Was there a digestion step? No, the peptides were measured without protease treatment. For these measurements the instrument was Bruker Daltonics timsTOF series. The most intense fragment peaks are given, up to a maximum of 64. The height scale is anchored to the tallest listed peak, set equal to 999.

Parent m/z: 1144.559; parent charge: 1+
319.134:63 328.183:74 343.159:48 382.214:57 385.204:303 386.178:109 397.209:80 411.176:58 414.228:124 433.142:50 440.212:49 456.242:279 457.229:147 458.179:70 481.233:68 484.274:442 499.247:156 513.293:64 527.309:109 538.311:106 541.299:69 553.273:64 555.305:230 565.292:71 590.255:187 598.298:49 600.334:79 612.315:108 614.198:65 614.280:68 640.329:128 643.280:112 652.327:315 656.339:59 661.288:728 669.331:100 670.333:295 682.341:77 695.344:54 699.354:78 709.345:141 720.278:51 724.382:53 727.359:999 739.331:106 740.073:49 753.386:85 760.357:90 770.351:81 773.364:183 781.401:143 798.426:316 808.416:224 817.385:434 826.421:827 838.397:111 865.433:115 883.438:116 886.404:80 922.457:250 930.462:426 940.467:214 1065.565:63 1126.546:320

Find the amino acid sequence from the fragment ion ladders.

The precursor has m/z 1144.559 and charge 1+, which gives a neutral mass of 1143.552 Da.

Beginning at water plus a proton (19.018), read the y ions from the C-terminus:
y? 319.134: +300.116 = a gap, perhaps H + Y, or N + W
y? 590.255: +271.121 = a gap, perhaps D + R
y? 661.288: +71.033 = A
y? 760.357: +99.069 = V
y? 817.385: +57.028 = G
y? 930.462: +113.077 = L/I
MH+ exceeds the last y ion by 214.10, corresponding to a gap, perhaps D + V

Beginning at a proton (1.007), read the b ions from the N-terminus:
b? 328.183: +327.176 = a gap, left open
b? 385.204: +57.021 = G
b? 484.274: +99.070 = V
b? 555.305: +71.031 = A
b? 670.333: +115.028 = D
b? 727.359: +57.026 = G
b? 826.421: +99.062 = V
b? 883.438: +57.017 = G
b? 940.467: +57.029 = G
Beyond the last b ion, up to the whole peptide (MH+, less water): 186.08 = W

Together the steps give [gap 214.10]LGVADGVGGW, with each open stretch written as its mass. Leu and Ile weigh the same, so both are written L.

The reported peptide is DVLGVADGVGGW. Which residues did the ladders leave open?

Gap 214.10 -> DV (214.095)
The peptide's calculated mass is 1143.556 Da.

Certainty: almost certain
Annotation: 319.134 y(3) | 328.183 b(3) | 343.159 internal-GVAD | 385.204 b(4) | 484.274 b(5) | 527.309 a(6) | 555.305 b(6) | 590.255 y(6) | 643.280 y(7)-18 | 652.327 b(7)-18 | 661.288 y(7) | 670.333 b(7) | 699.354 a(8) | 709.345 b(8)-18 | 727.359 b(8) | 760.357 y(8) | 798.426 a(9) | 808.416 b(9)-18 | 817.385 y(9) | 826.421 b(9) | 865.433 b(10)-18 | 883.438 b(10) | 922.457 b(11)-18 | 930.462 y(10) | 940.467 b(11) | 1126.546 p-18